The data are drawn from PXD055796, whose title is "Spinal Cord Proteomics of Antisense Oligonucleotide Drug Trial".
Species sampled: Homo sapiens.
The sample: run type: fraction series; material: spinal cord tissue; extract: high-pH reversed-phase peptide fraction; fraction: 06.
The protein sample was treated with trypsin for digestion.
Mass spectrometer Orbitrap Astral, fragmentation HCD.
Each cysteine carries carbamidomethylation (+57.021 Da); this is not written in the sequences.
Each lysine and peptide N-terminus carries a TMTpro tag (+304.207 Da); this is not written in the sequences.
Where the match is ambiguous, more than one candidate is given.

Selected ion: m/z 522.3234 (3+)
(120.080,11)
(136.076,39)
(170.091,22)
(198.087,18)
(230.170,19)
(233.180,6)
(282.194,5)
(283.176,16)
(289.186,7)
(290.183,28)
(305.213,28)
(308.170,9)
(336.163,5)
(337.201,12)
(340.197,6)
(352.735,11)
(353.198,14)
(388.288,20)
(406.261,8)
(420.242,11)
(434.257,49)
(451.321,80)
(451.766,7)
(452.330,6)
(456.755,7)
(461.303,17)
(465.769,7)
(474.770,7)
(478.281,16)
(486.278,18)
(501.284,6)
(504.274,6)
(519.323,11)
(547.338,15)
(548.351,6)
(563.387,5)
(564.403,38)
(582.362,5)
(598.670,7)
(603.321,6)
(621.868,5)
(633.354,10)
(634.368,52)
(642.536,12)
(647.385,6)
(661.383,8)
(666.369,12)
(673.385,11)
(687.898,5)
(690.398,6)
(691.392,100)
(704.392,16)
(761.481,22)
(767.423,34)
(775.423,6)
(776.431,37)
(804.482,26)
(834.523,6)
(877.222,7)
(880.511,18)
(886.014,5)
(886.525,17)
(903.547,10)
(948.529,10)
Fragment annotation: 451.321 (y1 +K), 564.403 (y2 +L), 352.735 (y4^2+ +S[-18.0106]A), 761.481 (y5 +G), 434.257 (b1 +E), 547.338 (b2 +L), 634.368 (b3 +S), 691.392 (b4 +G), 804.482 (b5 +L), 673.385 (b4-H2O), 406.261 (a1), 198.087 (internal-GS[-18.0106]A), 305.213 (tag ion)
Best candidate: ELSGLGS[-18.0106]ALK
Assignment confidence: 0.75
Lower-ranked matches: none found
Measured neutral mass: 1563.948 Da